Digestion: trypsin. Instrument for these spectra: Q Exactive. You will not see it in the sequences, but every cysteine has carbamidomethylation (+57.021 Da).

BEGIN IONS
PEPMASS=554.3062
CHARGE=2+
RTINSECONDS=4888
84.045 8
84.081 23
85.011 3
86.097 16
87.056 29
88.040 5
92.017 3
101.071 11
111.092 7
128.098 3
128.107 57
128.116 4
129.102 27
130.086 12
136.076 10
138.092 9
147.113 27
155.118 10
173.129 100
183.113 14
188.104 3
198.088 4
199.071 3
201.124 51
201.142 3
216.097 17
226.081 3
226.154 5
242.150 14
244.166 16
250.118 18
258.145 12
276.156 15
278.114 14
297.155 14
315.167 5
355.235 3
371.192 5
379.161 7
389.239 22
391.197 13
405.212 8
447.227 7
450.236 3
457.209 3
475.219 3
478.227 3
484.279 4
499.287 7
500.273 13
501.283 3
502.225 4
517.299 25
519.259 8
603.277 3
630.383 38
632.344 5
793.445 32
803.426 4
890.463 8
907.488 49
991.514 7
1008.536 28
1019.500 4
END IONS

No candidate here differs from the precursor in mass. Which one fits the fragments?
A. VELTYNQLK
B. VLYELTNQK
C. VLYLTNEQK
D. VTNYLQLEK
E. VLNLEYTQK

Answer: D

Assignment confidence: very strong
Annotated peaks: 84.045: Imm-E-H2O, 84.081: Imm-K-NH3, 86.097: Imm-L/I, 87.056: Imm-N, 101.071: Imm-Q, 129.102: y1-H2O, 130.086: y1-NH3, 136.076: Imm-Y, 147.113: y1, 173.129: a2, 183.113: b2-H2O, 188.104: TN-CO internal, 198.088: TN-H2O internal, 201.124: b2, 216.097: TN internal, 242.150: LQ internal, 250.118: NY-CO internal, 258.145: y2-H2O, 276.156: y2, 278.114: NY internal, 297.155: b3-H2O, 315.167: b3, 355.235: LQL internal, 371.192: QLE internal, 379.161: TNY internal, 389.239: y3, 391.197: NYL internal, 405.212: YLQ internal, 450.236: a4, 478.227: b4, 484.279: LQLE internal, 499.287: y4-H2O, 500.273: y4-NH3, 517.299: y4, 519.259: NYLQ internal, 630.383: y5, 793.445: y6, 890.463: y7-NH3, 907.488: y7, 991.514: y8-NH3, 1008.536: y8